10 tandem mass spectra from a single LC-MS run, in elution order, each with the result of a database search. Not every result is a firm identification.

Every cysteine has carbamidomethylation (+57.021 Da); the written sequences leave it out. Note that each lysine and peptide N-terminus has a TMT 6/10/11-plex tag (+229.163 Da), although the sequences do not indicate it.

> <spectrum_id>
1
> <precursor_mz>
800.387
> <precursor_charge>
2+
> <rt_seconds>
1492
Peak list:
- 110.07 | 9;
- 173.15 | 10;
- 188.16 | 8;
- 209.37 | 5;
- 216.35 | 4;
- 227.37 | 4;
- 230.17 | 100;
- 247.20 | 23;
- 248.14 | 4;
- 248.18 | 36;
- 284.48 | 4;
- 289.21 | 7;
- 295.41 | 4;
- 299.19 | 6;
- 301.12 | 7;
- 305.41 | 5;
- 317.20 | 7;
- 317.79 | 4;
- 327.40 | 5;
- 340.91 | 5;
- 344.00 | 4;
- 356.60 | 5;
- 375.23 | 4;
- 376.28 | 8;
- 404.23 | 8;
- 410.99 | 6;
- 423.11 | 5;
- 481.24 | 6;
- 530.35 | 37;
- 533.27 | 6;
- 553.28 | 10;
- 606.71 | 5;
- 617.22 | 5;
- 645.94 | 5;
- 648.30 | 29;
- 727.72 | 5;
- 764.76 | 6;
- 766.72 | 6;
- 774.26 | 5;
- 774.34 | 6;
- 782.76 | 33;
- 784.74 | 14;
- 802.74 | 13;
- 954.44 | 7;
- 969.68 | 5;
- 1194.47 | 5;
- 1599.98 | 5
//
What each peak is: 230.17 -> tag ion | 530.35 -> y3 | 648.30 -> b4 | 404.23 -> b2 | 376.28 -> y1 | 289.21 -> a1 | 317.20 -> b1 | 774.34 -> b6-H3PO4 | 533.27 -> b3
Match: SSEDGS(+79.97)PTPGK - 70%; else SSEDGSPT(+79.97)PGK - 25%
The fragments leave the site open.

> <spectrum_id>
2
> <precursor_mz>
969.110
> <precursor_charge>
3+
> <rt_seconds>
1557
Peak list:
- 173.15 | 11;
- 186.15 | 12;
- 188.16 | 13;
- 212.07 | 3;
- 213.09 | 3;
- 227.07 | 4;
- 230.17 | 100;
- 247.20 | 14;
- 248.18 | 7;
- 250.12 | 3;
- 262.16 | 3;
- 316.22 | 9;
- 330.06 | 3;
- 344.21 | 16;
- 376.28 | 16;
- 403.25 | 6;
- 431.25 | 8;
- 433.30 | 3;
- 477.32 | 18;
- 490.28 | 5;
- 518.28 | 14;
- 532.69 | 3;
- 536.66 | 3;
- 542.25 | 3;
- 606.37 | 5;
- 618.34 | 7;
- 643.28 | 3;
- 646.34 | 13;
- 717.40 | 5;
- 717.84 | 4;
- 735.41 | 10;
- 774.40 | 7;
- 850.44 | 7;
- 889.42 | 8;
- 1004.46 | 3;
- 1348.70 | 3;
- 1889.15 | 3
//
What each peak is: 230.17 -> tag ion | 477.32 -> y2 | 344.21 -> b1 | 376.28 -> y1 | 518.28 -> b3 | 646.34 -> b4 | 735.41 -> y4 | 316.22 -> a1 | 889.42 -> b6 | 431.25 -> b2 | 774.40 -> b5 | 618.34 -> a4 | 850.44 -> y5 | 403.25 -> a2 | 490.28 -> a3 | 606.37 -> y3 | 717.40 -> y4-H2O | 542.25 -> PSLED internal
Match: NSSQQDNSSRES(+79.97)PSLEDEETK - 55%; else NSSQQDNSSRESPS(+79.97)LEDEETK - 15%; else NSSQQDNS(+79.97)SRESPSLEDEETK - 15%; else NSSQQDNSS(+79.97)RESPSLEDEETK - 15%
The fragments leave the site open.

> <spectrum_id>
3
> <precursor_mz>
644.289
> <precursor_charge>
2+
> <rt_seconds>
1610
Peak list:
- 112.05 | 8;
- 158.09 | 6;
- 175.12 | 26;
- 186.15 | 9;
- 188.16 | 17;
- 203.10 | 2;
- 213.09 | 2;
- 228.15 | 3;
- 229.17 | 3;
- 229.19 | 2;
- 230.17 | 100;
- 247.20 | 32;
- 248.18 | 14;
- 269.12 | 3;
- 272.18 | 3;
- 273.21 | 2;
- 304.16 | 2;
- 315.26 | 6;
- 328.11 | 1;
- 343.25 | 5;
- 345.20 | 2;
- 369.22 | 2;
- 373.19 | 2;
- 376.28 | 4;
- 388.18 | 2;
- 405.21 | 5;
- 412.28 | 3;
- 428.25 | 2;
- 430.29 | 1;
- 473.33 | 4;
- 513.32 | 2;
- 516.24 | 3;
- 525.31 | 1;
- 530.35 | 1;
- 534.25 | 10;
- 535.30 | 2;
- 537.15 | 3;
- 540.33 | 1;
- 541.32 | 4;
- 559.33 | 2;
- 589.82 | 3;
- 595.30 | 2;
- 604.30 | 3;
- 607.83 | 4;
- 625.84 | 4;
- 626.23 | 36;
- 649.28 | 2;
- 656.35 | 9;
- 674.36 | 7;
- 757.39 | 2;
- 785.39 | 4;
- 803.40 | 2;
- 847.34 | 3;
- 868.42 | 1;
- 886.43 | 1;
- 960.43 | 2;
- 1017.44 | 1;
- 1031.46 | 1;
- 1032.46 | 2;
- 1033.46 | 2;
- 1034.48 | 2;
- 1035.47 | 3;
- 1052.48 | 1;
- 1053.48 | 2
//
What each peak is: 230.17 -> tag ion | 175.12 -> y1 | 534.25 -> y4 | 656.35 -> b4-H3PO4 | 158.09 -> y1-NH3 | 315.26 -> a1 | 343.25 -> b1 | 405.21 -> y3 | 785.39 -> b5-H3PO4 | 541.32 -> b3-H3PO4 | 412.28 -> b2-H3PO4 | 516.24 -> y4-H2O | 847.34 -> y7-H3PO4 | 304.16 -> y2 | 388.18 -> y3-NH3 | 649.28 -> y5 | 595.30 -> p-H3PO4²⁺ | 886.43 -> b6-H3PO4
Match: IS(+79.97)EDETER - 99%

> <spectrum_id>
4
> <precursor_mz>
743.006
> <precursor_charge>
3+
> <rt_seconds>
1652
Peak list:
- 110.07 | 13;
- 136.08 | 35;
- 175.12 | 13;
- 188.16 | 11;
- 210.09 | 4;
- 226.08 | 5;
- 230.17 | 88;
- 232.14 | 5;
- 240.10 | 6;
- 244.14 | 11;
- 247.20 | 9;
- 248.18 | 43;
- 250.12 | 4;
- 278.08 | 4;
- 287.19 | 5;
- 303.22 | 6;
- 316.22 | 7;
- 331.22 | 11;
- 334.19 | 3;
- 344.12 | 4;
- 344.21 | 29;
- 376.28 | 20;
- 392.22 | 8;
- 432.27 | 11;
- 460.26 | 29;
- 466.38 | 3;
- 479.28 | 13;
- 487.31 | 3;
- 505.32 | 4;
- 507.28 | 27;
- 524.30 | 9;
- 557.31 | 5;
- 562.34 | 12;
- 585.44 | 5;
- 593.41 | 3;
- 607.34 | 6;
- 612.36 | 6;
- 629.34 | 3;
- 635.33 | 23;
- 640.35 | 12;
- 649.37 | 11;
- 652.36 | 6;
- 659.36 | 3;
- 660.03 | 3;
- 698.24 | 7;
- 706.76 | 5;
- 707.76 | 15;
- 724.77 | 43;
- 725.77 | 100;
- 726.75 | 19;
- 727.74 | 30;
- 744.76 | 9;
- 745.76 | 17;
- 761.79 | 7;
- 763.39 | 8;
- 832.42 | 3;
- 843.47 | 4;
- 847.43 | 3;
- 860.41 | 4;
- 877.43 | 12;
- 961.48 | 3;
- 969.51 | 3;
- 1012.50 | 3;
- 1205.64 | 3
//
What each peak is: 230.17 -> tag ion | 136.08 -> Imm-Y | 344.21 -> b1 | 507.28 -> b2 | 635.33 -> b3 | 376.28 -> y1 | 479.28 -> a2 | 877.43 -> b5 | 562.34 -> y3 | 649.37 -> y4 | 763.39 -> b4 | 316.22 -> a1 | 607.34 -> a3 | 860.41 -> b5-NH3 | 505.32 -> y2 | 847.43 -> y6-H3PO4 | 487.31 -> y2-H2O | 961.48 -> y7-H3PO4
Match: NYQQNYQNS(+79.97)ESGEK - 75%; else NYQQNY(+79.97)QNSESGEK - 20%
The fragments leave the site open.

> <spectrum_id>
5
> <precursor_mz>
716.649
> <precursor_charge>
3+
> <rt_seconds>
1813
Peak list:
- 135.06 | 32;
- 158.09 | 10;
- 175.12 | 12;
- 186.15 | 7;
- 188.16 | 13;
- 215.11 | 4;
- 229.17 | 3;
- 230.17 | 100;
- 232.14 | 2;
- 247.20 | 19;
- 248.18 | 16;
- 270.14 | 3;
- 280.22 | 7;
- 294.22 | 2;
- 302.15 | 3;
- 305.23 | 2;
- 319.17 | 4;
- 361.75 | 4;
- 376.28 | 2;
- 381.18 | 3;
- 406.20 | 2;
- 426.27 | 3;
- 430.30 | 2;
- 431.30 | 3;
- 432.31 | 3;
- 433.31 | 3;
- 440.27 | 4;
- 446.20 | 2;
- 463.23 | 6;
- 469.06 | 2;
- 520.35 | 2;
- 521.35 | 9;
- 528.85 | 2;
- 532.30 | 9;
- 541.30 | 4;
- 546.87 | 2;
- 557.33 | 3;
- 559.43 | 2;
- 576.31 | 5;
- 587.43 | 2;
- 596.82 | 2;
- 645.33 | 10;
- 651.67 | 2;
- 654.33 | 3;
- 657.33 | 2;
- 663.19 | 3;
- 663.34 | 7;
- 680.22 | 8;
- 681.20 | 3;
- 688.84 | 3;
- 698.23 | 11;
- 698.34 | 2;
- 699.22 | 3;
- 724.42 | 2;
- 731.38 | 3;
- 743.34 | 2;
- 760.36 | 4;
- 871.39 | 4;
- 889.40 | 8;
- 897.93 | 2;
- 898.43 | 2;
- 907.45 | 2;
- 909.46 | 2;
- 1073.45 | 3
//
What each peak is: 230.17 -> tag ion | 175.12 -> y1 | 645.33 -> y7-H3PO4 | 158.09 -> y1-NH3 | 532.30 -> b5-H3PO4²⁺ | 889.40 -> y9-H3PO4 | 463.23 -> y5 | 576.31 -> y6 | 215.11 -> y2-NH3 | 760.36 -> y8-H3PO4 | 319.17 -> y3 | 440.27 -> b3²⁺ | 654.33 -> b7-H3PO4²⁺ | 302.15 -> y3-NH3 | 596.82 -> b6-H3PO4²⁺ | 232.14 -> y2 | 587.43 -> b1 | 559.43 -> a1 | 406.20 -> y4 | 294.22 -> b1²⁺ | 446.20 -> y5-NH3
Match: KYES(+79.97)DEDS(+79.97)LGSSGR - 99%

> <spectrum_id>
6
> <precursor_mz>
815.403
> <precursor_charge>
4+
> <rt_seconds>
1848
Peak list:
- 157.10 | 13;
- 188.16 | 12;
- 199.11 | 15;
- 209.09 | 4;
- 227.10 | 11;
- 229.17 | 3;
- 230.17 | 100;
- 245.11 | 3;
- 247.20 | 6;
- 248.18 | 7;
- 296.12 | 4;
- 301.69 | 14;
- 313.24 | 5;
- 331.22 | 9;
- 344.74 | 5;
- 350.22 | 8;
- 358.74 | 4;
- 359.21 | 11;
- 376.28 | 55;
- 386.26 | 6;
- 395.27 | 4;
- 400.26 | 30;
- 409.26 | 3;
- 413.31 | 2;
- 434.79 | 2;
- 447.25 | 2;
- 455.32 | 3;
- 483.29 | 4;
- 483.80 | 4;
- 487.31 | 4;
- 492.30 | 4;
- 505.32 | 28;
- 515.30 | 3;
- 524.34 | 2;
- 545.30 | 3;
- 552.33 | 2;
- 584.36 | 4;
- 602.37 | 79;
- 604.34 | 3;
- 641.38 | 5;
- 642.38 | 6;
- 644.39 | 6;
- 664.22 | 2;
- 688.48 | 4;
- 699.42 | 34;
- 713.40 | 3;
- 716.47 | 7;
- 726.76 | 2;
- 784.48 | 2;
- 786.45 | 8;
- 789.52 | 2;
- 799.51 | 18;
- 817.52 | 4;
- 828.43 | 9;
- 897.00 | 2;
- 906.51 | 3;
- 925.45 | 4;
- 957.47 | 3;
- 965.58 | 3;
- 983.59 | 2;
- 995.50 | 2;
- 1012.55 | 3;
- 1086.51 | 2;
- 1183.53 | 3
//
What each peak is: 230.17 -> tag ion | 602.37 -> y3 | 376.28 -> y1 | 699.42 -> y4 | 400.26 -> b3-H3PO4²⁺ | 505.32 -> y2 | 799.51 -> b3-H3PO4 | 199.11 -> EP-CO internal | 301.69 -> y3²⁺ | 359.21 -> b1 | 227.10 -> EP internal | 331.22 -> a1 | 828.43 -> PKEED internal | 786.45 -> y5 | 350.22 -> y4²⁺ | 716.47 -> b2 | 688.48 -> a2 | 358.74 -> b2²⁺ | 487.31 -> y2-H2O | 209.09 -> EP-H2O internal | 584.36 -> y3-H2O | 957.47 -> PKEEDE internal | 1012.55 -> y7 | 455.32 -> PK internal | 713.40 -> PKEE internal
Match: EKT(+79.97)PS(+79.97)PKEEDEEPESPPEK - 55%; else EKTPS(+79.97)PKEEDEEPES(+79.97)PPEK - 35%; else EKT(+79.97)PSPKEEDEEPES(+79.97)PPEK - 5%
The fragments leave the site open.

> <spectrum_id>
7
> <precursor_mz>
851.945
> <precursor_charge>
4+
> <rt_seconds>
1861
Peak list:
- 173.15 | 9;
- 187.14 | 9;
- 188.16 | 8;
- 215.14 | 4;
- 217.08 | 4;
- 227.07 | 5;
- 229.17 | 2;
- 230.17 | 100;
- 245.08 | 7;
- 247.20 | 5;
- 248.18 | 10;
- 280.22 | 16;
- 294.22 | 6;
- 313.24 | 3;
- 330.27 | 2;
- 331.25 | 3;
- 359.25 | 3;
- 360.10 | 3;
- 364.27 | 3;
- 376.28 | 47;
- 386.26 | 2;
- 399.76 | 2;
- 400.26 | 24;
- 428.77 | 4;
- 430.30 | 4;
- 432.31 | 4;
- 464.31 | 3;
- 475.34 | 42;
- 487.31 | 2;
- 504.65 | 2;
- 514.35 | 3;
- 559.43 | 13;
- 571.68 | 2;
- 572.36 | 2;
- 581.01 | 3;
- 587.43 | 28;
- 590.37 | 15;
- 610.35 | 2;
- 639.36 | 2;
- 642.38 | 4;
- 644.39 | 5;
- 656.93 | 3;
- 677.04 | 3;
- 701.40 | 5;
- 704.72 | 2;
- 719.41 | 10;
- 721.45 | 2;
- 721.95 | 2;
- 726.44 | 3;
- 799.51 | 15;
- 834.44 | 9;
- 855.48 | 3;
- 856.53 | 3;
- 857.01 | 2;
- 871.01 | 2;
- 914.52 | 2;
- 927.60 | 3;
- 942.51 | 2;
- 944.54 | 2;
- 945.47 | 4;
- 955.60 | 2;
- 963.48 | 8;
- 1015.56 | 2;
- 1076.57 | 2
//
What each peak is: 230.17 -> tag ion | 376.28 -> y1 | 475.34 -> y2 | 587.43 -> b1 | 400.26 -> b3²⁺ | 799.51 -> b3 | 590.37 -> y3 | 559.43 -> a1 | 719.41 -> y4 | 187.14 -> TI-CO internal | 834.44 -> y5 | 963.48 -> y6 | 245.08 -> ED internal | 294.22 -> b1²⁺ | 227.07 -> ED-H2O internal | 701.40 -> y4-H2O | 217.08 -> ES internal | 215.14 -> TI internal | 945.47 -> y6-H2O | 428.77 -> b4²⁺ | 656.93 -> b6²⁺ | 927.60 -> a5 | 726.44 -> PDGVK internal | 514.35 -> GVK internal | 855.48 -> b9²⁺ | 360.10 -> DED internal | 359.25 -> y1-NH3 | 856.53 -> b4 | 871.01 -> b10-H3PO4²⁺ | 955.60 -> b5 | 1076.57 -> y7 | 721.95 -> b7²⁺ M+1 | 914.52 -> b11-H3PO4²⁺ | 572.36 -> y3-H2O | 487.31 -> KE internal | 721.45 -> b7²⁺
Match: KPDGVKES(+79.97)TESSNTTIEDEDVK - 60%; else KPDGVKEST(+79.97)ESSNTTIEDEDVK - 35%
The fragments leave the site open.

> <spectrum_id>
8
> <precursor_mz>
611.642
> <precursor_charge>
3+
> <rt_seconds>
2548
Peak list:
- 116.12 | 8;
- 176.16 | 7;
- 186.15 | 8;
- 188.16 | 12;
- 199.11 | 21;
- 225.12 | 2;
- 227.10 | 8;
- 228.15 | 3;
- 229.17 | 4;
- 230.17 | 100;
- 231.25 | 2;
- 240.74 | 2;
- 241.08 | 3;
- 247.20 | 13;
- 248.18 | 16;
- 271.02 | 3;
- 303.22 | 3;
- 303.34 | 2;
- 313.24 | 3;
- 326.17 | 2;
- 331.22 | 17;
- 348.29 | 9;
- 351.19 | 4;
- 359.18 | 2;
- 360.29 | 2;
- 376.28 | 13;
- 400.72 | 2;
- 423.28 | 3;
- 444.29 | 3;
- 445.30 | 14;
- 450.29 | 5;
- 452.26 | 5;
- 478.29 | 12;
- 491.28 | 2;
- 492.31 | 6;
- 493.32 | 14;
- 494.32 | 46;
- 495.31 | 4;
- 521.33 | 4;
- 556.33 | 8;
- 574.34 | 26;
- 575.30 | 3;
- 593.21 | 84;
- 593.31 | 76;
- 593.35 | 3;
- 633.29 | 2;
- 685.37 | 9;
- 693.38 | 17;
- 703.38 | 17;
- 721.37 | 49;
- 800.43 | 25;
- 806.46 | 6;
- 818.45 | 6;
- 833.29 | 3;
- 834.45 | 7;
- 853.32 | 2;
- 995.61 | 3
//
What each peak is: 230.17 -> tag ion | 593.31 -> b3 | 721.37 -> b4 | 574.34 -> y3-H3PO4 | 800.43 -> y5-H3PO4 | 331.22 -> b1 | 693.38 -> a4 | 703.38 -> y4-H3PO4 | 445.30 -> y2-H3PO4 | 376.28 -> y1 | 478.29 -> b2 | 834.45 -> b5 | 806.46 -> a5 | 450.29 -> a2 | 303.22 -> a1 | 575.30 -> b3-H2O | 400.72 -> y5-H3PO4²⁺
Match: TFDQLTPEES(+79.97)K - 95%

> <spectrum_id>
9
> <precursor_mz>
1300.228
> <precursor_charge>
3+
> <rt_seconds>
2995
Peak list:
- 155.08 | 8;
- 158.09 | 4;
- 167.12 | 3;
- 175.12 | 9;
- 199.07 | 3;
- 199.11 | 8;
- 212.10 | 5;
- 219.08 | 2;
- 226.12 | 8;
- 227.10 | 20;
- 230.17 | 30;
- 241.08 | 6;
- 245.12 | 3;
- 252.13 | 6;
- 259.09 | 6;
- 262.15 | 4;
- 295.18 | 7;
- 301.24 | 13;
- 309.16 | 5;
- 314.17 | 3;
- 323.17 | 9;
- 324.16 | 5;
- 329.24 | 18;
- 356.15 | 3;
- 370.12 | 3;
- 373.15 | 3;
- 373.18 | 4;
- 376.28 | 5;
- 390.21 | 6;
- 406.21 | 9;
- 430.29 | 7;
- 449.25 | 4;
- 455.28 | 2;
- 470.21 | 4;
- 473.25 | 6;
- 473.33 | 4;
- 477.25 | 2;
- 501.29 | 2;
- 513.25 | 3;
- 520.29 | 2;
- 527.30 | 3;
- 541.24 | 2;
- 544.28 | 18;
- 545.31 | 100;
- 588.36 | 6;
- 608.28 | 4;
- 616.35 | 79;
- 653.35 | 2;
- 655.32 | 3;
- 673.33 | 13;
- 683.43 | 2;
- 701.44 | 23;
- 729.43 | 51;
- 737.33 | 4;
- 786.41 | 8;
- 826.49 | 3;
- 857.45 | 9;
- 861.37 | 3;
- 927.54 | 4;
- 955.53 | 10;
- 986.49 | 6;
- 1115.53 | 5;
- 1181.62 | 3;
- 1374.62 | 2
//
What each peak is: 545.31 -> b3 | 616.35 -> b4 | 729.43 -> b5 | 230.17 -> tag ion | 701.44 -> a5 | 227.10 -> PE internal | 544.28 -> y5-CH4SO | 329.24 -> b1 | 673.33 -> y6-CH4SO | 301.24 -> a1 | 955.53 -> b7 | 857.45 -> y8-CH4SO | 323.17 -> PPGA internal | 175.12 -> y1 | 226.12 -> PGA internal | 199.11 -> PE-CO internal | 155.08 -> PG internal | 786.41 -> y7-CH4SO | 430.29 -> b2 | 390.21 -> y3 | 588.36 -> a4 | 241.08 -> EE-H2O internal | 986.49 -> y9-CH4SO | 252.13 -> PPG internal | 473.25 -> y4-CH4SO | 259.09 -> EE internal | 1115.53 -> y10-CH4SO | 324.16 -> PEP internal | 262.15 -> y2 | 927.54 -> a7 | 158.09 -> y1-NH3 | 737.33 -> y6 | 373.18 -> y3-NH3 | 608.28 -> y5 | 470.21 -> PPGAM(+15.99) internal | 373.15 -> PGAM(+15.99) internal | 826.49 -> b6 | 1181.62 -> b9 | 314.17 -> EAL internal | 245.12 -> y2-NH3 | 527.30 -> b3-H2O | 356.15 -> EPE internal | 219.08 -> AM(+15.99) internal | 541.24 -> PPGAM(+15.99)A internal
Match: VTDALPEPEPPGAM(+15.99)AAS(+79.97)EDEEEEEEALEAM(+15.99)QSR - 90%

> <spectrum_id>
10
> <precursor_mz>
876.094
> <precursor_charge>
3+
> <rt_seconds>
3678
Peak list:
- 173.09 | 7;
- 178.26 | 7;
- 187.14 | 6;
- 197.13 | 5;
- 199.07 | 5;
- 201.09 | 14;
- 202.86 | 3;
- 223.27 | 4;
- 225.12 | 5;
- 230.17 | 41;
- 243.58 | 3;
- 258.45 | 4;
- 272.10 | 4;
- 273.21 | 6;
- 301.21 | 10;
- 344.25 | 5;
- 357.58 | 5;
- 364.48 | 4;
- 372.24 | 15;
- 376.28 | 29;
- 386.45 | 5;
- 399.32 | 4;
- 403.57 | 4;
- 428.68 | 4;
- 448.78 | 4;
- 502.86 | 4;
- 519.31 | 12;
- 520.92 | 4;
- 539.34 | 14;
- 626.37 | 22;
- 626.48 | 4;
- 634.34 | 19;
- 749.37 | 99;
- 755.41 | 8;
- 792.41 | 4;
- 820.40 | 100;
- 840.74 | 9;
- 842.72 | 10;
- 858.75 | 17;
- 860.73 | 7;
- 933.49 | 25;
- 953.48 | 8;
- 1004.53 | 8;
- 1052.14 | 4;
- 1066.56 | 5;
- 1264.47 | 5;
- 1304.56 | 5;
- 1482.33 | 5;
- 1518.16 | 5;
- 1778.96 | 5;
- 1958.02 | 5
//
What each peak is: 820.40 -> b6 | 749.37 -> b5 | 230.17 -> tag ion | 376.28 -> y1 | 933.49 -> b7 | 626.37 -> y3 | 634.34 -> b4 | 372.24 -> b2 | 201.09 -> AE internal | 539.34 -> y2 | 519.31 -> b3 | 301.21 -> b1 | 755.41 -> y4 | 1004.53 -> b8 | 953.48 -> y6-H3PO4 | 173.09 -> AE-CO internal | 273.21 -> a1 | 1066.56 -> y7-H3PO4 | 344.25 -> a2 | 792.41 -> a6
Match: AAFDDAIAELDTLS(+79.97)EESYK - 98%

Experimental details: Source organism: Homo sapiens. The study asks how the orphan receptor GPR146 shapes protein abundance and phosphorylation signalling in human SGBS preadipocytes. Control and GPR146 knockdown cells (three replicates each) were multiplexed with TMT6plex and analysed as total proteome input and as TiO2-enriched phosphopeptides, each fractionated by high-pH reversed phase. Sample conditions: strain: SGBS; material: preadipocyte cells; extract: TiO2-enriched phosphopeptides; multiplexed conditions: control and GPR146 knockdown, 3 replicates each. Proteolytic enzyme: trypsin. MS/MS on Orbitrap Fusion Lumos, fragmentation by HCD.